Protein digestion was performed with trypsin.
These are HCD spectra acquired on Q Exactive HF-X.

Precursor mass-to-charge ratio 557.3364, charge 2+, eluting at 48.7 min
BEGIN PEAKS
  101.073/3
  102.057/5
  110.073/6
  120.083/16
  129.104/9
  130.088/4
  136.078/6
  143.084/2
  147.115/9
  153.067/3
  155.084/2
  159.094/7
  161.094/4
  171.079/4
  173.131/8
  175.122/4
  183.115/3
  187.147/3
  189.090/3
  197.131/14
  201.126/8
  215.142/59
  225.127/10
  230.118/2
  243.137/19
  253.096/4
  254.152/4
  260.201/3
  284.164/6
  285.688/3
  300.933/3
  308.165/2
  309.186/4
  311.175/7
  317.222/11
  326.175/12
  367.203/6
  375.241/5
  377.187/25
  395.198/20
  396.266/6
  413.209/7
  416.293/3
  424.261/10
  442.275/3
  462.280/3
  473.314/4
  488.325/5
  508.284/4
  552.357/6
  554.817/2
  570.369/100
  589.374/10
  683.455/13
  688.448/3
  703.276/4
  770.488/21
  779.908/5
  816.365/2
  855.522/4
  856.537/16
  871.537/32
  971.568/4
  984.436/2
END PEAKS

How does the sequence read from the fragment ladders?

The neutral mass is 1112.658 Da for the 2+ precursor at m/z 557.3364.

Take water plus a proton (19.018) as the start and read the y series from the C-terminus:
y1 147.115: +128.097 = K
y2 260.201: +113.086 = L/I
y3 317.222: +57.021 = G
y4 416.293: +99.071 = V
y5 473.314: +57.021 = G
y6 570.369: +97.055 = P
y7 683.455: +113.086 = L/I
y8 770.488: +87.033 = S
y9 871.537: +101.049 = T
Last y -> MH+ (whole peptide): 242.13 = possibly E + L/I, or K + N

Result: (242.13 Da)TSLPGVGLK, incomplete where a mass is shown. Any L could be I.

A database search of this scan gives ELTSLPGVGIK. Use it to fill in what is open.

242.13: EL, 242.127 by calculation
Whole peptide: calculated 1112.644 Da, measured 1112.658.

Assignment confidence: 99%
Explained peaks:
y6	570.369
a2	215.142
y9	871.537
y8	770.488
b2	243.137
y7	683.455
b3-H2O	326.175
y3	317.222
b2-H2O	225.127
PGVGI internal	424.261
y1-H2O	129.104
y1	147.115
b4-H2O	413.209
PGVG internal	311.175
a1	102.057
y5	473.314
TS-H2O internal	171.079
y1-NH3	130.088
PGV internal	254.152
TS-CO internal	161.094
y2	260.201
TS internal	189.090
y6^2	285.688
y4	416.293
PG internal	155.084
Probable second peptide in the scan: ISDFTHDPAVTISLR [z=3] - y1 175.122, b2 201.126, y3 375.241, y4 488.325, y5 589.374, y6 688.448, b7 816.365, y8 856.537, y9 971.568